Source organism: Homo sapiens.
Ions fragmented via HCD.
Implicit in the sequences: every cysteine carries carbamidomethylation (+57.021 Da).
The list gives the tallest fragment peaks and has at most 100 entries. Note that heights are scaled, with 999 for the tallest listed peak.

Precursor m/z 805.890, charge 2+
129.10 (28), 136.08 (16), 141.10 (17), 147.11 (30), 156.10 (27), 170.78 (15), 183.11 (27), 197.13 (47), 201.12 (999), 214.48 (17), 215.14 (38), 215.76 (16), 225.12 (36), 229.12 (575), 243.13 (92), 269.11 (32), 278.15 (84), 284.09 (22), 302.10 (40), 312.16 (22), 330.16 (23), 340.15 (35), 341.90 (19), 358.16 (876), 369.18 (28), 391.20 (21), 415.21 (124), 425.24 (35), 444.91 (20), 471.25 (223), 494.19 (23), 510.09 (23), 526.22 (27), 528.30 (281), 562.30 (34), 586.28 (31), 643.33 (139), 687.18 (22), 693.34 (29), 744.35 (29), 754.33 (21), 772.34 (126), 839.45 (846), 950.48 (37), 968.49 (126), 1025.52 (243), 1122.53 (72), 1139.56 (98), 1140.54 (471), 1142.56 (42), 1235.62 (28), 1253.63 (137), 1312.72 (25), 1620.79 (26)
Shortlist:
- DIELN[Deamidated]GEPVDLHMK	99%
Modified residues: deamidation on N5
Molecular formula: C69H111N17O25S
Theoretical neutral mass: 1609.7658 Da
Explained intensity: 92%
Cleavages seen: 11 of 13
Protein's organism: Homo sapiens
Precursor neutral mass: 1609.765 Da
Residues whose order the peaks leave open: D1-I2, P8-V9
Fragment assignments:
* 147.11 = y1
* 278.15 = y2
* 415.21 = y3
* 528.30 = y4
* 643.33 = y5
* 839.45 = y7
* 968.49 = y8
* 1025.52 = y9
* 1140.54 = y10
* 1253.63 = y11
* 229.12 = b2
* 358.16 = b3
* 471.25 = b4
* 586.28 = b5
* 772.34 = b7
* 129.10 = y1-H2O
* 950.48 = y8-H2O
* 1122.53 = y10-H2O
* 1235.62 = y11-H2O
* 340.15 = b3-H2O
* 754.33 = b7-H2O
* 201.12 = a2
* 330.16 = a3
* 744.35 = a7
* 197.13 = internal-PV
* 215.14 = internal-IE-CO
* 225.12 = internal-IE-H2O
* 243.13 = internal-IE
* 269.11 = internal-HM
* 284.09 = internal-N[Deamidated]GE-H2O
* 302.10 = internal-N[Deamidated]GE
* 312.16 = internal-PVD
* 425.24 = internal-PVDL
* 562.30 = internal-PVDLH
* 693.34 = internal-PVDLHM